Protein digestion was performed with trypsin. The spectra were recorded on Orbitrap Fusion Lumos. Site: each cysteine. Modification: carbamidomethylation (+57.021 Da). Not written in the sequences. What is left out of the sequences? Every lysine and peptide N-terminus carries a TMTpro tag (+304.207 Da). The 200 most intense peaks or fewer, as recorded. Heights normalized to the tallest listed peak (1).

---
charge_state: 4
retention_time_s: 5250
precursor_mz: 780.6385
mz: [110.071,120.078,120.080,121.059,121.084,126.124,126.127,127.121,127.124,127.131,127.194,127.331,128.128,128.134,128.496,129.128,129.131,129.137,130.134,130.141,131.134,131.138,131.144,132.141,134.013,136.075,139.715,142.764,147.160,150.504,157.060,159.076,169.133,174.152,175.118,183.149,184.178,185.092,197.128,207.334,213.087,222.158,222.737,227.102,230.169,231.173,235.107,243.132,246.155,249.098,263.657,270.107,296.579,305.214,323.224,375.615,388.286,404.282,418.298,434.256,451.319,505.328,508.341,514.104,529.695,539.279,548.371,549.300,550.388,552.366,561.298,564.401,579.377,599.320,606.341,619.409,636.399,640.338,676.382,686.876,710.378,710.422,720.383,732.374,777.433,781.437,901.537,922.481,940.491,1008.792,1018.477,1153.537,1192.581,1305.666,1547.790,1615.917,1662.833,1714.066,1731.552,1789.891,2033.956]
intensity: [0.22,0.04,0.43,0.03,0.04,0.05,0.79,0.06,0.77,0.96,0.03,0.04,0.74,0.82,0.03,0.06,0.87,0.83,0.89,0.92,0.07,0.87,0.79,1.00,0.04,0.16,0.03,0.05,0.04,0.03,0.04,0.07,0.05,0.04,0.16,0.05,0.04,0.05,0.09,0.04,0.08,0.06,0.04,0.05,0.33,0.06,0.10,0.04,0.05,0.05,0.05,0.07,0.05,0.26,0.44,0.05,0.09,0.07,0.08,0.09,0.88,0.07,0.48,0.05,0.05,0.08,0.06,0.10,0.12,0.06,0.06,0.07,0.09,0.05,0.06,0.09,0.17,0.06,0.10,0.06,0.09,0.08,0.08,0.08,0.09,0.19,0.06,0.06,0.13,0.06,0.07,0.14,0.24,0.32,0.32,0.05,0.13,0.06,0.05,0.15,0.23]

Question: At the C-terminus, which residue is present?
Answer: That is lysine (K).

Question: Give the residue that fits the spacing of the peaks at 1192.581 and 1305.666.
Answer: The step is 113.085; leucine or isoleucine (L/I) has residue mass 113.084 and matches it.

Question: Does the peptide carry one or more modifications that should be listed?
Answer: Modified: yes (deamidation on N7).

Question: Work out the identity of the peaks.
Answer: [(110.071, "H immonium"), (120.080, "F immonium"), (121.084, "F immonium 13C"), (126.124, "reporter ion"), (126.127, "reporter ion"), (127.121, "reporter ion"), (127.124, "reporter ion"), (127.131, "reporter ion"), (128.128, "reporter ion"), (128.134, "reporter ion"), (129.128, "reporter ion"), (129.131, "reporter ion"), (129.137, "reporter ion"), (130.134, "reporter ion"), (130.141, "reporter ion"), (131.134, "reporter ion"), (131.138, "reporter ion"), (131.144, "reporter ion"), (132.141, "reporter ion"), (136.075, "Y immonium"), (243.132, "internal IE"), (305.214, "cleaved tag"), (434.256, "b1"), (451.319, "y1"), (508.341, "y2"), (539.279, "b6^2"), (579.377, "y3"), (636.399, "y4"), (676.382, "b3"), (777.433, "b4"), (922.481, "b5-H2O"), (940.491, "b5"), (1192.581, "b7"), (1305.666, "b8"), (1547.790, "b10"), (1789.891, "b13"), (2033.956, "b15")]

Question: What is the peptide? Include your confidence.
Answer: EIETYHN[+0.9840]LLEGGQEDFESSGAGK [0.99]

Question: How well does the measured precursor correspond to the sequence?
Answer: m/z calculated: 780.6380. Resulting error: +0.7 ppm.

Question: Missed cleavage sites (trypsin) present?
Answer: No, none.